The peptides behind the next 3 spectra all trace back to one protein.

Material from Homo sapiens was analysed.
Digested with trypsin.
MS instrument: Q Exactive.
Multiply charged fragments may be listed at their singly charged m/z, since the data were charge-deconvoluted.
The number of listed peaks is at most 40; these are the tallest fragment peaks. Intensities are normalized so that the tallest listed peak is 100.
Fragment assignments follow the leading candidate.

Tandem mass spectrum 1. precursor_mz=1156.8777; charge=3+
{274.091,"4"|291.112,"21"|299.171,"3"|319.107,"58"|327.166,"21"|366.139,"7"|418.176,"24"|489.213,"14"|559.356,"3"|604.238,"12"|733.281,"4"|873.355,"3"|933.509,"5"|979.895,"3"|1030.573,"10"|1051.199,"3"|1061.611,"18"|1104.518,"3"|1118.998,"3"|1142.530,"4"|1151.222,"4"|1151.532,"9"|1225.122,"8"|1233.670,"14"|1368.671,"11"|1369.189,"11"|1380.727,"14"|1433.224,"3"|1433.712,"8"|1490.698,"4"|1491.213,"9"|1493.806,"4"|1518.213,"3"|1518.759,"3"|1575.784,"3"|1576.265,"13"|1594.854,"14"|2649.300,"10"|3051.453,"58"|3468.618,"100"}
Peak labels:
* 559.356 = y5+
* 933.509 = y8+ +LC[Carbamidomethyl]T
* 1061.611 = y9+ +K
* 1233.670 = y11+ +GD
* 1380.727 = y12+ +F
* 1493.806 = y13+ +L
* 1594.854 = y14+ +T
* 1030.573 = y18++
* 1225.122 = y21++ +NC[Carbamidomethyl]D
* 2649.300 = y23+ +AE
* 1368.671 = y24++ +S
* 1490.698 = y26++ +DE
* 3051.453 = y27+ +A
* 1575.784 = y28++ +V
* 319.107 = b2+ +[Carbamidomethyl]-TC[Carbamidomethyl]
* 418.176 = b3+ +V
* 489.213 = b4+ +A
* 604.238 = b5+ +D
* 733.281 = b6+ +E
* 873.355 = b8-H2O+
* 979.895 = b17-NH3++
* 291.112 = a2+
* 1151.222 = precursor-NH3+++
* 3468.618 = precursor+
* 1491.213 = y26++ iso1
Proposed sequence: [Carbamidomethyl]-TC[Carbamidomethyl]VADESAENC[Carbamidomethyl]DKSLHTLFGDKLC[Carbamidomethyl]TVATLR
Estimated confidence: high, 90%

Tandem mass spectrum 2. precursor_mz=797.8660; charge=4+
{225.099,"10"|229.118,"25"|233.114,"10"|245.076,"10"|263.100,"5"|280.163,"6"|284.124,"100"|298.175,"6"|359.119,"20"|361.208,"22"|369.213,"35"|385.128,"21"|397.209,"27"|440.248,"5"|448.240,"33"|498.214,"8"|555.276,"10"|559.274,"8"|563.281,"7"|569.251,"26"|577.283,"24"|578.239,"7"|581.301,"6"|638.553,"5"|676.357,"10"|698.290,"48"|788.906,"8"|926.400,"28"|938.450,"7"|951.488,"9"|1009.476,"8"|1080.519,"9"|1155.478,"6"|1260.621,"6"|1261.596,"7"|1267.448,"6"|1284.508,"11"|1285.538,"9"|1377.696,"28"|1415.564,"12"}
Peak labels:
* 233.114 = y2+ +DV
* 361.208 = y3+ +K
* 448.240 = y4+ +S
* 577.283 = y5+ +E
* 676.357 = y6+ +V
* 938.450 = y8+ +DF
* 1009.476 = y9+ +A
* 1080.519 = y10+ +A
* 1377.696 = y13+ +PSL
* 225.099 = b2+ +SH
* 385.128 = b3+ +C[Carbamidomethyl]
* 498.214 = b4+ +I
* 569.251 = b5+ +A
* 698.290 = b6+ +E
* 926.400 = b8+ +VE
* 1155.478 = b10+ +ND
* 578.239 = b10++
* 1284.508 = b11+ +E
* 1415.564 = b12+ +M
* 559.274 = y5-H2O+
* 229.118 = internal EV
* 245.076 = internal DE
* 263.100 = internal DF
* 280.163 = internal LPS-H2O
* 284.124 = internal PAD
* 298.175 = internal LPS
* 359.119 = internal END
* 369.213 = internal PSLA
* 397.209 = internal PADL
* 440.248 = internal PSLAA
* 555.276 = internal PSLAAD
Proposed sequence: SHC[Carbamidomethyl]IAEVENDEMPADLPSLAADFVESKDV
Estimated confidence: very high, 99%

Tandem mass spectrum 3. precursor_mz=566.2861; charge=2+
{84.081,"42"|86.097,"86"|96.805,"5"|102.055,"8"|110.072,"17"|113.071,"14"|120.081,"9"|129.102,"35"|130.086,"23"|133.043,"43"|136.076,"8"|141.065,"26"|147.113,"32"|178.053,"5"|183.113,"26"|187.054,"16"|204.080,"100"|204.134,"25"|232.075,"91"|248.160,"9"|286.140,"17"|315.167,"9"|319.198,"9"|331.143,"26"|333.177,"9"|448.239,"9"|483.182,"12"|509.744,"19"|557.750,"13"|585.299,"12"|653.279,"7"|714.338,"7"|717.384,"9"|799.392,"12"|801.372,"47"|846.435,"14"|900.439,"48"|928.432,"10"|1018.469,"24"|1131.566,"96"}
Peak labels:
* 147.113 = y1+ +K
* 204.134 = y2+ +G
* 333.177 = y3+ +E
* 717.384 = y6+ +LRD
* 846.435 = y7+ +E
* 1018.469 = y8+ +D[Carbamidomethyl]
* 509.744 = y8++
* 286.140 = b2+ +LD[Carbamidomethyl]
* 799.392 = b6+
* 928.432 = b7+ +E
* 129.102 = y1-H2O+
* 130.086 = y1-NH3+
* 315.167 = y3-H2O+
* 900.439 = a7+
* 1131.566 = precursor+
* 84.081 = imm. K-NH3
* 86.097 = imm. L/I
* 102.055 = imm. E
Proposed sequence: LD[Carbamidomethyl]ELRDEGK
Estimated confidence: high, 90%

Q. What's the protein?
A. Albumin (ALB, P02768).

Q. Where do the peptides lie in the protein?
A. TCVADESAENCDKSLHTLFGDKLCTVATLR (76-105), LDELRDEGK (206-214), SHCIAEVENDEMPADLPSLAADFVESKDV (311-339).

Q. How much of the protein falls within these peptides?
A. 11%, that is 68 of 609 residues.